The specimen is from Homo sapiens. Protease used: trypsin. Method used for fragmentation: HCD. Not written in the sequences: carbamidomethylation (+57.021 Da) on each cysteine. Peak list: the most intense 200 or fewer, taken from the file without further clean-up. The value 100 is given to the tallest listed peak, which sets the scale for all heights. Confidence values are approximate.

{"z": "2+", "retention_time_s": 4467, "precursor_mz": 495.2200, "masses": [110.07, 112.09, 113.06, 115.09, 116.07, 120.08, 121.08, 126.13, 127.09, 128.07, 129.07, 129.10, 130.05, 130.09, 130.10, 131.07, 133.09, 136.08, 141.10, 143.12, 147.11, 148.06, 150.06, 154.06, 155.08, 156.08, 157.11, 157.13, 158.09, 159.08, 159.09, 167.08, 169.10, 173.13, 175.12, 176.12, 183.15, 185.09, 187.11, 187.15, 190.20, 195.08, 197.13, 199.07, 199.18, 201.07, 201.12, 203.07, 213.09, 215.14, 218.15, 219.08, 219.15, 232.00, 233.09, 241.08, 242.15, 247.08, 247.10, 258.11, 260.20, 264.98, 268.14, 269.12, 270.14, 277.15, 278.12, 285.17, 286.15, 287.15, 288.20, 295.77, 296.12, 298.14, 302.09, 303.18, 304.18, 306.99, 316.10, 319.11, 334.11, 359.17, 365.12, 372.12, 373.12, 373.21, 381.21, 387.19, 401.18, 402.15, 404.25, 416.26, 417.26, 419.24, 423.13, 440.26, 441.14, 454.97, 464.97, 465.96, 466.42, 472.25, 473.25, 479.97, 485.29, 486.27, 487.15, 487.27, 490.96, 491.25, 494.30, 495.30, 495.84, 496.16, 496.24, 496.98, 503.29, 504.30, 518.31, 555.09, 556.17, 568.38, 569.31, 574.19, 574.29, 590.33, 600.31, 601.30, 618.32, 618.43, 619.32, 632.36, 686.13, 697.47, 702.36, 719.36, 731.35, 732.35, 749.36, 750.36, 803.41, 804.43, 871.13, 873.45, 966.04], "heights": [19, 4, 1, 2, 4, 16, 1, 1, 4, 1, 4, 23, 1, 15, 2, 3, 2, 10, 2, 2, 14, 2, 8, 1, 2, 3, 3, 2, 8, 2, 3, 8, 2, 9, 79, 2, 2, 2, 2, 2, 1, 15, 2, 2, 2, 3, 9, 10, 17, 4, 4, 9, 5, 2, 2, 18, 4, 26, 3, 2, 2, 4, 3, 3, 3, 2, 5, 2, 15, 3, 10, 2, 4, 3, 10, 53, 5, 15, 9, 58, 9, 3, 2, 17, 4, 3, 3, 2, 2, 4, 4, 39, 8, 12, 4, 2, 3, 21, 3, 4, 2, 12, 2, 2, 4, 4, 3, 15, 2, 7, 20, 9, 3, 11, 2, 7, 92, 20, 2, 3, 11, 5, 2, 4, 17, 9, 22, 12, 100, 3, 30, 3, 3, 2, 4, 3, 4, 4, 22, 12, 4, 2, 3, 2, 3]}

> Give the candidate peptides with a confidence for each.
(-17.03)-QEMDSLQR (almost certain)

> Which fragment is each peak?
ion	m/z
R-NH3 immonium	112.09
y1-H2O	157.11
y1-NH3	158.09
int(SL-CO)	173.13
y1	175.12
y1 M+1	176.12
int(SL)	201.12
int(DS)	203.07
a2	213.09
int(MD-CO)	219.08
b2	241.08
int(LQ)	242.15
int(MD)	247.08
y2-H2O	285.17
y2-NH3	286.15
y2-NH3 M+1	287.15
y2	303.18
y2 M+1	304.18
int(MDS-H2O)	316.10
int(MDS)	334.11
b3	372.12
b3 M+1	373.12
y3	416.26
y3 M+1	417.26
y4-H2O	485.29
y4-NH3	486.27
b4	487.15
y4	503.29
y4 M+1	504.30
b5-H2O	556.17
b5	574.19
y5-H2O	600.31
y5	618.32
y5 M+1	619.32
y6-H2O	731.35
y6-H2O M+1	732.35
y6	749.36
y6 M+1	750.36

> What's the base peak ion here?
The signal at m/z 618.32 corresponds to y5, namely the last 5 residues (DSLQR), charge 1+.

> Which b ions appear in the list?
b2, b3, b4 and b5.